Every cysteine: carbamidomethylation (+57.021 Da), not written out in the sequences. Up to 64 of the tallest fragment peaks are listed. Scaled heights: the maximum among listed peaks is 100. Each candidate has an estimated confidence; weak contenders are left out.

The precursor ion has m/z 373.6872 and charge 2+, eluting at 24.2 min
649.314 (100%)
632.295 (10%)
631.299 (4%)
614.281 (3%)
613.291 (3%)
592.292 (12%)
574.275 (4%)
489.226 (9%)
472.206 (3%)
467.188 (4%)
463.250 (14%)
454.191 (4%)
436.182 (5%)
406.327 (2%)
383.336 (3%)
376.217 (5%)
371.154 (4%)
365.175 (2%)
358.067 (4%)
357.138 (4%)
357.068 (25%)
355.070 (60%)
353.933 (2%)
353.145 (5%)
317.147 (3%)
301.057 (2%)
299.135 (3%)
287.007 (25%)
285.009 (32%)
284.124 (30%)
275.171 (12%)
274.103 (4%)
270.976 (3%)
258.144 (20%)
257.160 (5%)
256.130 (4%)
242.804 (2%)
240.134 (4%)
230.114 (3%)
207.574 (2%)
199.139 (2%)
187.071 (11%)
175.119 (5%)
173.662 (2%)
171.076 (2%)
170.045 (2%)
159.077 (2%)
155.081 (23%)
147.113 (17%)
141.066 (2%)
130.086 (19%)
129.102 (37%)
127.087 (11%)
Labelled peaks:
a2: 127.087
y1-H2O: 129.102
y1-NH3: 130.086
y1: 147.113
b2: 155.081
internal GE-CO: 159.077
internal GE: 187.071
internal TQ: 230.114
a3: 256.130
y2-H2O: 257.160
y2-NH3: 258.144
internal GES: 274.103
y2: 275.171
b3: 284.124
internal STQ-H2O: 299.135
internal STQ: 317.147
b4-H2O: 353.145
parent-NH3²⁺: 365.175
b4: 371.154
y3: 376.217
b5-H2O: 454.191
y4: 463.250
b5: 472.206
y5: 592.292
y6-H2O: 631.299
y6: 649.314
Best candidate: PGESTQK (99%)
Molecular formula: C30H51N9O13; Calculated mass: 745.3606 Da; Error: -1.1 ppm; Protein match: Omega-amidase NIT2 (NIT2, Q9NQR4); Taxon: Homo sapiens

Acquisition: Sample origin: Homo sapiens. Fragmentation type: HCD.